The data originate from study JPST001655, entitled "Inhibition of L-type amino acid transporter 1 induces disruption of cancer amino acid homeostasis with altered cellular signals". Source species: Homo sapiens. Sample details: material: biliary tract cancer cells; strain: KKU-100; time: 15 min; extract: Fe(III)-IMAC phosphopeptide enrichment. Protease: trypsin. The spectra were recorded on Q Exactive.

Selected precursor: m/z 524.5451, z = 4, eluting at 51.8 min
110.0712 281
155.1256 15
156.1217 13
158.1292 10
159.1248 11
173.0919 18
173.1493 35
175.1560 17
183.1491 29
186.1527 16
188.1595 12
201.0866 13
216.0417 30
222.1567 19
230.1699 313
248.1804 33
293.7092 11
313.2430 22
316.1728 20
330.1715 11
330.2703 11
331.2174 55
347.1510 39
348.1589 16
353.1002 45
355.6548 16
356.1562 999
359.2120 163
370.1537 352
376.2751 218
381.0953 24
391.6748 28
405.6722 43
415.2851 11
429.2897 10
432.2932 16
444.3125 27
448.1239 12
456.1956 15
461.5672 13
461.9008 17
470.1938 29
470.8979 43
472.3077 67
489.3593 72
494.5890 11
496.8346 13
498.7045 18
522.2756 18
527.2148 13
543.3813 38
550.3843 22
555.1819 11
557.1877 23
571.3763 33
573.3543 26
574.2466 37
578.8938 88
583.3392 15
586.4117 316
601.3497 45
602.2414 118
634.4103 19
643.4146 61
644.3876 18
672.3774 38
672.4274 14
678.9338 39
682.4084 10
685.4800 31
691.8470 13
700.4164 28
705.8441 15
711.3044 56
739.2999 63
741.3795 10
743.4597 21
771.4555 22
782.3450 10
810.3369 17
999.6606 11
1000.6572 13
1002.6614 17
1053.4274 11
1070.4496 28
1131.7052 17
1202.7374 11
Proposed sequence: [TMT6plex]-EY[Phospho]HAEGGK[TMT6plex]VPIK[TMT6plex]
Conf.: secure
Modified residues: a TMT 6/10/11-plex tag on the N-terminus, phosphorylation on Y2, a TMT 6/10/11-plex tag on K8 and a TMT 6/10/11-plex tag on K12; Elemental formula: C84[13C]12H155N19[15N]3O27P; Calculated mass: 2094.1483 Da; Precursor error: +1.4 ppm; Bonds covered: 11 of 11; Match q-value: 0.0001; Protein's organism: Homo sapiens; Measured neutral mass: 2094.151 Da
Ions assigned:
ion	m/z
Imm-H	110.0712
int. AE-CO	173.0919
int. AE	201.0866
Imm-Y(ph)	216.0417
cleaved tag	230.1699
y3^2	293.7092
a1	331.2174
int. Y[Phospho]H-CO	353.1002
b1	359.2120
b3^2	370.1537
y1	376.2751
int. Y[Phospho]H	381.0953
b4^2	405.6722
int. GK[TMT6plex]	415.2851
b5^2	470.1938
b8^3	470.8979
int. GGK[TMT6plex]	472.3077
y2	489.3593
b6^2	498.7045
b7^2	527.2148
y6^2	550.3843
int. GGK[TMT6plex]V	571.3763
a2	574.2466
y7^2	578.8938
y3	586.4117
int. EGGK[TMT6plex]	601.3497
b2	602.2414
y8-H2O^2	634.4103
y8^2	643.4146
y9^2	678.9338
y4	685.4800
b8^2	705.8441
a3	711.3044
b3	739.2999
a4	782.3450
b4	810.3369
b7	1053.4274